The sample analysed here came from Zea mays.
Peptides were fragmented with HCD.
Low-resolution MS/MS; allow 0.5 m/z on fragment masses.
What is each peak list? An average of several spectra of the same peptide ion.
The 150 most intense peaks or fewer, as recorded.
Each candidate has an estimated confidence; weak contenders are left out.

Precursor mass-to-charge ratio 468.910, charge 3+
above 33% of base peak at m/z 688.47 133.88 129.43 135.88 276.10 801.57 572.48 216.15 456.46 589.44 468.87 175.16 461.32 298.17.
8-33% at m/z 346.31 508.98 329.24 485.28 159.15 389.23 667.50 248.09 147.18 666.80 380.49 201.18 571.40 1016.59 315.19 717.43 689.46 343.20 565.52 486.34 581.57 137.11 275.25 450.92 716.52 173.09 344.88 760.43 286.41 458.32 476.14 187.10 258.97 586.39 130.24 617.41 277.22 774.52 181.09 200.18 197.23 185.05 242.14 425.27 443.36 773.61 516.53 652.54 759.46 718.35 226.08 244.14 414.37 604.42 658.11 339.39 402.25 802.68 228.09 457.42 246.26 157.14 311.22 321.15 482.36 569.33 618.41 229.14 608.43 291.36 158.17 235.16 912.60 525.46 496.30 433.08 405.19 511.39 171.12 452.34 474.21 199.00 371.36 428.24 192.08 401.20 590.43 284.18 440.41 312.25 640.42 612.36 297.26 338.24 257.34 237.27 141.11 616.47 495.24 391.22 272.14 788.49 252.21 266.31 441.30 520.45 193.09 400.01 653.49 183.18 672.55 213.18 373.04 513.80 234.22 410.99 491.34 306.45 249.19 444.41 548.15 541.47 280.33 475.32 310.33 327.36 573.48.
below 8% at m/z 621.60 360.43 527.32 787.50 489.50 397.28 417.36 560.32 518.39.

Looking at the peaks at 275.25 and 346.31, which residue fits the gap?
The interval measures 71.06 and matches alanine (A), residue mass 71.04.

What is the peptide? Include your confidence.
DC(+57.02)ISQIVQDAKK, secure

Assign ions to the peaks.
  147.18 y_1+
  248.09 a_2+
  275.25 y_2+
  276.10 b_2+
  329.24 y_3-NH3+
  344.88 y_6++
  346.31 y_3+
  389.23 b_3+
  443.36 y_4-H2O+
  461.32 y_4+
  476.14 b_4+
  508.98 y_9++
  565.52 y_10++
  571.40 y_5-H2O+
  589.44 y_5+
  590.43 y_5+ M+1
  688.47 y_6+
  689.46 y_6+ M+1
  717.43 b_6+
  801.57 y_7+
  802.68 y_7+ M+1
  1016.59 y_9+

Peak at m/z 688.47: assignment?
You are looking at y_6+ at m/z 688.47, which corresponds to the last 6 residues (VQDAKK), charge 1+.

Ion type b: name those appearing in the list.
b2, b3, b4 and b6.